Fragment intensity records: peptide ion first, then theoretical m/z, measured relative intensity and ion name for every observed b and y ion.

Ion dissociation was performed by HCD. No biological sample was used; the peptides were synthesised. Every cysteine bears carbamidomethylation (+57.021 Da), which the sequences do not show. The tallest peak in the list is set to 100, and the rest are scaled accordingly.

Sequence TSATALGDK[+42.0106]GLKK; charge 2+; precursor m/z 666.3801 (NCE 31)
<peaks>
(147.113 9) <y1+>
(189.087 18) <b2+>
(260.124 13) <b3+>
(275.208 10) <y2+>
(361.172 13) <b4+>
(388.292 2) <y3+>
(432.209 13) <b5+>
(445.313 8) <y4+>
(450.779 7) <y8++>
(486.298 7) <y9++>
(536.822 23) <y10++>
(545.293 6) <b6+>
(572.340 31) <y11++>
(615.419 32) <y5+>
(615.856 16) <y12++>
(717.341 3) <b8+>
(730.446 10) <y6+>
(787.467 100) <y7+>
(887.447 1) <b9+>
(900.551 72) <y8+>
(971.588 54) <y9+>
(1057.552 2) <b11+>
(1072.636 36) <y10+>
(1143.673 20) <y11+>
(1230.705 1) <y12+>
</peaks>

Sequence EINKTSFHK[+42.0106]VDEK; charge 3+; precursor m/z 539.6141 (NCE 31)
<peaks>
(147.113 32) <y1+>
(276.155 100) <y2+>
(357.177 3) <b3+>
(391.182 13) <y3+>
(399.211 21) <y6++>
(472.745 11) <y7++>
(490.251 28) <y4+>
(516.261 9) <y8++>
(564.296 19) <b9++>
(566.785 43) <y9++>
(613.830 4) <b10++>
(630.833 27) <y10++>
(660.356 52) <y5+>
(671.344 58) <b11++>
(687.854 74) <y11++>
(735.865 11) <b12++>
(797.415 21) <y6+>
(944.484 3) <y7+>
(957.479 11) <b8+>
(1031.516 13) <y8+>
(1132.563 23) <y9+>
</peaks>

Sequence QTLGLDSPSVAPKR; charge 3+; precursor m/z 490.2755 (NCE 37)
<peaks>
(175.119 51) <y1+>
(200.637 9) <y3++>
(230.114 12) <b2+>
(236.156 8) <y4++>
(285.690 3) <y5++>
(303.214 5) <y2+>
(329.206 6) <y6++>
(343.198 3) <b3+>
(377.732 81) <y7++>
(400.267 79) <y3+>
(421.248 17) <y8++>
(471.304 100) <y4+>
(478.762 5) <y9++>
(513.303 2) <b5+>
(535.304 2) <y10++>
(563.814 4) <y11++>
(570.372 54) <y5+>
(628.330 2) <b6+>
(657.404 88) <y6+>
(715.362 1) <b7+>
(754.457 89) <y7+>
(841.489 26) <y8+>
(956.516 22) <y9+>
(1126.621 5) <y11+>
</peaks>

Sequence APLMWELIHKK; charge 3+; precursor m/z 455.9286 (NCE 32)
<peaks>
(147.113 21) <y1+>
(169.097 49) <b2+>
(206.637 7) <y3++>
(263.179 10) <y4++>
(275.208 39) <y2+>
(282.181 14) <b3+>
(319.721 11) <y5++>
(384.242 4) <y6++>
(412.267 100) <y3+>
(413.222 3) <b4+>
(477.282 50) <y7++>
(525.351 54) <y4+>
(542.802 75) <y8++>
(599.344 48) <y9++>
(638.435 53) <y5+>
(647.871 18) <y10++>
(728.344 7) <b6+>
(767.477 64) <y6+>
(841.428 2) <b7+>
(953.557 80) <y7+>
(1084.597 26) <y8+>
(1197.681 5) <y9+>
</peaks>

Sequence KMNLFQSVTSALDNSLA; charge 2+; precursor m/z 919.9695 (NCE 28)
<peaks>
(203.139 13) <y2+>
(260.143 2) <b2+>
(290.171 7) <y3+>
(374.186 4) <b3+>
(404.214 4) <y4+>
(474.752 1) <b8++>
(487.270 17) <b4+>
(519.241 5) <y5+>
(525.276 6) <b9++>
(568.792 2) <b10++>
(604.311 8) <b11++>
(632.325 7) <y6+>
(634.338 21) <b5+>
(660.853 7) <b12++>
(703.362 5) <y7+>
(718.366 11) <b13++>
(762.397 24) <b6+>
(775.388 10) <b14++>
(790.394 5) <y8+>
(818.904 100) <b15++>
(849.429 10) <b7+>
(891.442 8) <y9+>
(948.497 40) <b8+>
(990.510 2) <y10+>
(1049.545 21) <b9+>
(1077.542 2) <y11+>
(1136.577 10) <b10+>
(1205.601 2) <y12+>
(1207.614 22) <b11+>
(1320.698 17) <b12+>
(1435.725 6) <b13+>
</peaks>

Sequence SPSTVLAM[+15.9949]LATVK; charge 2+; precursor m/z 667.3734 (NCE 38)
<peaks>
(147.113 82) <y1+>
(185.092 100) <b2+>
(246.181 23) <y2+>
(272.124 29) <b3+>
(347.229 40) <y3+>
(373.172 25) <b4+>
(418.266 31) <y4+>
(472.240 13) <b5+>
(531.350 28) <y5+>
(585.324 13) <b6+>
(623.857 5) <y12++>
(656.361 7) <b7+>
(678.385 19) <y6+>
(749.423 57) <y7+>
(803.397 8) <b8+>
(862.507 64) <y8+>
(961.575 22) <y9+>
(1062.623 14) <y10+>
(1149.655 16) <y11+>
</peaks>

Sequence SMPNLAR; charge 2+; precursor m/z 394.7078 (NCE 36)
<peaks>
(175.119 35) <y1+>
(219.080 5) <b2+>
(246.156 11) <y2+>
(285.672 10) <y5++>
(359.240 21) <y3+>
(473.283 59) <y4+>
(570.336 100) <y5+>
</peaks>

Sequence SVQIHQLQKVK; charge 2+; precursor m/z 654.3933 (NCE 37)
<peaks>
(147.113 46) <y1+>
(187.108 60) <b2+>
(246.181 36) <y2+>
(315.166 100) <b3+>
(374.276 19) <y3+>
(428.250 12) <b4+>
(440.772 25) <y7++>
(497.314 7) <y8++>
(502.335 16) <y4+>
(561.343 9) <y9++>
(565.309 25) <b5+>
(581.341 8) <b10++>
(610.877 3) <y10++>
(615.419 30) <y5+>
(693.368 35) <b6+>
(743.477 30) <y6+>
(806.452 26) <b7+>
(880.536 64) <y7+>
(934.510 22) <b8+>
(993.620 21) <y8+>
(1062.605 6) <b9+>
(1121.679 10) <y9+>
(1161.674 2) <b10+>
</peaks>

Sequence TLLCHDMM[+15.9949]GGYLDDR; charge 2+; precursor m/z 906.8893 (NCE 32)
<peaks>
(175.119 49) <y1+>
(215.139 70) <b2+>
(290.146 100) <y2+>
(328.223 24) <b3+>
(405.173 12) <y3+>
(488.254 6) <b4+>
(518.257 10) <y4+>
(625.313 11) <b5+>
(663.266 36) <y11++>
(681.320 6) <y5+>
(738.342 9) <y6+>
(740.340 26) <b6+>
(743.281 25) <y12++>
(795.363 37) <y7+>
(799.823 18) <y13++>
(856.365 4) <y14++>
(871.380 11) <b7+>
(942.399 11) <y8+>
(1018.415 4) <b8+>
(1073.439 19) <y9+>
(1075.437 4) <b9+>
(1188.466 28) <y10+>
(1295.522 2) <b11+>
(1325.525 18) <y11+>
(1408.606 2) <b12+>
(1485.556 11) <y12+>
(1523.633 6) <b13+>
(1598.640 2) <y13+>
(1638.660 2) <b14+>
</peaks>